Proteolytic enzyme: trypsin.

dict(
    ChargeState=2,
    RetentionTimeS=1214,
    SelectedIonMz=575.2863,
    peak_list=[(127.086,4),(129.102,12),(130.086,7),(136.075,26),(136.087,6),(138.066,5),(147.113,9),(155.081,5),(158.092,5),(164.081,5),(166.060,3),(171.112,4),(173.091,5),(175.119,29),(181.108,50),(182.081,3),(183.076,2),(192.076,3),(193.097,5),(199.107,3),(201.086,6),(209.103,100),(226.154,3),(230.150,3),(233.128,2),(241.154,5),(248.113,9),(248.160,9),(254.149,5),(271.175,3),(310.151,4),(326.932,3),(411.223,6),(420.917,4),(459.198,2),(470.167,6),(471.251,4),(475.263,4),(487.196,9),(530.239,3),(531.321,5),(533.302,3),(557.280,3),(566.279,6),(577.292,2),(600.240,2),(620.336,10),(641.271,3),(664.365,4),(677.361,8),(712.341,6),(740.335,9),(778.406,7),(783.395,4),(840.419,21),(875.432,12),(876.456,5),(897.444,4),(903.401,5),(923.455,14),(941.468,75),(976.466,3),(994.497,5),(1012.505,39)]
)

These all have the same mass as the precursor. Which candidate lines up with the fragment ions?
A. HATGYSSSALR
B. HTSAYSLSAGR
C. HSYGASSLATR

HATGYSSSALR, labeled A. b and y ion matches: 10 for A, 2 for B and 2 for C.

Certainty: very high
Marked peaks: 209.103 is b2; 941.468 is y9; 181.108 is a2; 1012.505 is y10; 175.119 is y1; 136.075 is imm. Y; 840.419 is y8; 923.455 is y9-H2O; 620.336 is y6; 566.279 is precursor-H2O(2+); 158.092 is y1-NH3; 994.497 is y10-H2O; 155.081 is int. AT-H2O; 173.091 is int. AT; 783.395 is y7; 310.151 is b3; 533.302 is y5; 271.175 is y2-NH3; 530.239 is b5